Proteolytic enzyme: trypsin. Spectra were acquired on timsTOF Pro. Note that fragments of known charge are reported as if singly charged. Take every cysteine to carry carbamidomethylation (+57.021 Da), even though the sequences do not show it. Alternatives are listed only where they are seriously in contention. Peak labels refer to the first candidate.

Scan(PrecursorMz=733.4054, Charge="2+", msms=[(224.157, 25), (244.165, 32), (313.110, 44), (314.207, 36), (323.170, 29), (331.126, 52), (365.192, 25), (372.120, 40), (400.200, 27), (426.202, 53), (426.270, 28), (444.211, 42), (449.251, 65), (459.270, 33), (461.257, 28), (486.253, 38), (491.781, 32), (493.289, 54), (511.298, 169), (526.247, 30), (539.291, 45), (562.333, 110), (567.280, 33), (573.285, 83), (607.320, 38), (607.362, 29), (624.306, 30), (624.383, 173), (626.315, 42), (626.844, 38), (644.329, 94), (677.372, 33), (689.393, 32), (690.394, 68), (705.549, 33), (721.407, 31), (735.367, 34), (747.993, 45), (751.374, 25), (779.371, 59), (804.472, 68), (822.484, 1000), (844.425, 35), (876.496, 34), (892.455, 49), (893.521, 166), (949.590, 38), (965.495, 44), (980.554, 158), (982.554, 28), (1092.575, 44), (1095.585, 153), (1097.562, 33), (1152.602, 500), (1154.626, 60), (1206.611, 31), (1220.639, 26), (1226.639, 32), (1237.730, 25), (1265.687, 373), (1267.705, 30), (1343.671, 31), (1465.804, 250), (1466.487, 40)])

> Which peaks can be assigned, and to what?
314.207 b3, 331.126 int. GDSA, 365.192 int. HLN, 449.251 int. PTLH, 486.253 b5, 493.289 y4-H2O, 511.298 y4, 539.291 y10-H2O++, 562.333 int. PTLHL, 573.285 b6, 607.362 y5-NH3, 624.383 y5, 626.315 b7-H2O, 644.329 b7, 804.472 y7-H2O, 822.484 y7, 876.496 y8-NH3, 893.521 y8, 980.554 y9, 1092.575 b11, 1095.585 y10, 1152.602 y11, 1265.687 y12, 1465.804 precursor

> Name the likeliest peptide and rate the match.
1. SLLGDSAPTLHLNK	near certain

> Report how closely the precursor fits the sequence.
Theory gives m/z 733.4041; the error is then +1.8 ppm.

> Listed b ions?
b3, b5, b6, b7 and b11.